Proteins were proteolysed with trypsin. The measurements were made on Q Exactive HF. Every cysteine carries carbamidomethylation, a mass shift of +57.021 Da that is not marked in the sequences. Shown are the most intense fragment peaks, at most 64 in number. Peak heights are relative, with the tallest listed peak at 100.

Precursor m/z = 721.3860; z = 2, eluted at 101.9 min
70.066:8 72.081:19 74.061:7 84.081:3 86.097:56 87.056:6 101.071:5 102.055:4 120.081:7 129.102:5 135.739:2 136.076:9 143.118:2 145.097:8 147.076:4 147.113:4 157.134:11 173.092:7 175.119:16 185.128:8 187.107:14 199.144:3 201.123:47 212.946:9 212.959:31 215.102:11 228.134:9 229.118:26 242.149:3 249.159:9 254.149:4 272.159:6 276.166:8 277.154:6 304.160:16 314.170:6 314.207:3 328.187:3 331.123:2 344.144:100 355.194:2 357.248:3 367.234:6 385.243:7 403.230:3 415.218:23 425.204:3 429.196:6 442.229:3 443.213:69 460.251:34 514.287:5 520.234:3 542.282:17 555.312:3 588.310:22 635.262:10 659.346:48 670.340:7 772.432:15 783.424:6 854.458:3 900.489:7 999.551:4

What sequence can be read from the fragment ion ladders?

The precursor is at m/z 721.3860, its charge is 2+, and its neutral mass is 1440.757 Da.

y series, read from the C-terminus, starting from water plus a proton (19.018):
y1 175.119: +156.101 = R
y2 304.160: +129.041 = E
y3 403.230: +99.070 = V
y4 460.251: +57.021 = G
y5 588.310: +128.059 = Q
y6 659.346: +71.036 = A
y7 772.432: +113.086 = L/I
y8 900.489: +128.057 = Q
y9 999.551: +99.062 = V
The gap from the last y ion to the whole peptide (MH+) is 442.21, which corresponds to a gap of unknown composition

Stepping through the b ions from the N-terminus, beginning from a proton (1.007):
b2 229.118: +228.111 = perhaps D + L/I, or E + V, or M + P (order unknown)
b3 344.144: +115.026 = D
b4 443.213: +99.069 = V
b5 542.282: +99.069 = V
b6 670.340: +128.058 = Q
b7 783.424: +113.084 = L/I
b8 854.458: +71.034 = A

Partial sequence: [228.111]DVVQLAQGVER. Each L may be isoleucine.

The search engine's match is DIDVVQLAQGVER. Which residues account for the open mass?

Gap 228.111 -> DI (228.111)
Peptide mass: 1440.757 Da (calculated).

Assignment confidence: firm
Identified fragments:
175.119,y1
304.160,y2
403.230,y3
460.251,y4
588.310,y5
659.346,y6
772.432,y7
900.489,y8
999.551,y9
229.118,b2
344.144,b3
443.213,b4
542.282,b5
670.340,b6
783.424,b7
854.458,b8
425.204,b4-18
201.123,a2
415.218,a4
514.287,a5
157.134,internal LA-28
185.128,internal LA
187.107,internal DV-28
199.144,internal VV
215.102,internal DV
228.134,internal VQ
242.149,internal QL
314.170,internal DVV
328.187,internal IDV
442.229,internal DVVQ
72.081,immonium V
86.097,immonium L/I
101.071,immonium Q
102.055,immonium E